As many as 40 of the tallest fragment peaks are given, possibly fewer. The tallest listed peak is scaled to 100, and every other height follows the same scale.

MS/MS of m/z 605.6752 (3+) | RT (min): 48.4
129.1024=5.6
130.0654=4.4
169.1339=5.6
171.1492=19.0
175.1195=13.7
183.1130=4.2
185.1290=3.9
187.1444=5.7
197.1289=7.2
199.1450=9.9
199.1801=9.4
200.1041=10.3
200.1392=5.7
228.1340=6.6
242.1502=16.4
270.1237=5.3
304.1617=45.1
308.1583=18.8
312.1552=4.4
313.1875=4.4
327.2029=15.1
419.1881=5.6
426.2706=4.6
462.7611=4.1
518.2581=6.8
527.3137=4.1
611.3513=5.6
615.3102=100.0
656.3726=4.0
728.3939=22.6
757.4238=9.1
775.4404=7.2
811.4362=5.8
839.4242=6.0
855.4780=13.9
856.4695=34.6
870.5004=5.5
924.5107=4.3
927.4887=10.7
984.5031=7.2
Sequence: VVQVTFTLAQLPVDER
How sure: confident
Mods: none
Calculated mass: 1813.9938 Da
Precursor error: +5.5 ppm
Neutral mass: 1814.004 Da
Order taken from the database: F6-T7, A9-Q10
Fragment ions: internal PV-CO at 169.1339 | a2 at 171.1492 | y1 at 175.1195 | internal LA at 185.1290 | internal PV at 197.1289 | b2 at 199.1450 | internal AQ at 200.1041 | internal VQ-CO at 200.1392 | internal VQ at 228.1340 | internal QL at 242.1502 | y2 at 304.1617 | y5++ at 308.1583 | internal PVD at 312.1552 | internal LAQ at 313.1875 | b3 at 327.2029 | y3 at 419.1881 | b4 at 426.2706 | y4 at 518.2581 | b5 at 527.3137 | y5 at 615.3102 | b6-H2O at 656.3726 | y6 at 728.3939 | b7-H2O at 757.4238 | b7 at 775.4404 | y7-NH3 at 839.4242 | b8-H2O at 870.5004 | y8 at 927.4887

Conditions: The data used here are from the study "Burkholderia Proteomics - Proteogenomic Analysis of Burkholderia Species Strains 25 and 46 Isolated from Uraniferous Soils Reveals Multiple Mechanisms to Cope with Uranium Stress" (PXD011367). The sample was prepared from Burkholderia sp. H5.7(2011). Conditions of this sample: strain: SRS-46; genome: SAMN08567954; material: cells; treatment: untreated (no uranium); dose: 0 µM uranium; time: 1 day; medium: 4 M medium with 0.04% yeast extract. Proteolysis: trypsin. Acquisition instrument: Q Exactive.